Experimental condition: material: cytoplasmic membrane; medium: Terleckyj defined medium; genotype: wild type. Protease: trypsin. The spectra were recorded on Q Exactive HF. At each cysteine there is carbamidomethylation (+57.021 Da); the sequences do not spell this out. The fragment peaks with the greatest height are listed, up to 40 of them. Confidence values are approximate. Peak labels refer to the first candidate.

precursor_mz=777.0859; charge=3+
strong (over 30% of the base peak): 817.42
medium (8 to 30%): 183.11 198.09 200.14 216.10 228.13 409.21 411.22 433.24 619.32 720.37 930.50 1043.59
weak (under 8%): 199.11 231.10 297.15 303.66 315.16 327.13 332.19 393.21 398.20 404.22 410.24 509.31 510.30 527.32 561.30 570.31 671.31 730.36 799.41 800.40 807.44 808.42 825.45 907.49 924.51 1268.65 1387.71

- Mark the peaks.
  817.42 → y7
930.50 → y8
619.32 → y5
1043.59 → y9
200.14 → a2
433.24 → y4
409.21 → y7++
720.37 → y6
216.10 → internal NT
228.13 → b2
411.22 → b4-NH3
198.09 → internal NT-H2O
800.40 → y7-NH3
332.19 → y3
825.45 → b8-H2O
315.16 → b3
297.15 → b3-H2O
924.51 → b9-H2O
799.41 → y7-H2O
671.31 → internal PTWTNA
231.10 → internal TE
510.30 → b5-NH3
527.32 → b5
199.11 → internal PT
509.31 → b5-H2O
1268.65 → b12-H2O
1387.71 → y12
410.24 → b4-H2O

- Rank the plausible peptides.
  QVSLVNTTVNTELLPTWTNAK - confident, 99%

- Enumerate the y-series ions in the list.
  y3, y4, y5, y6, y7, y8, y9 and y12.

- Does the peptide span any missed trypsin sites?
  No, none.

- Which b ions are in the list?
  b2, b3 and b5.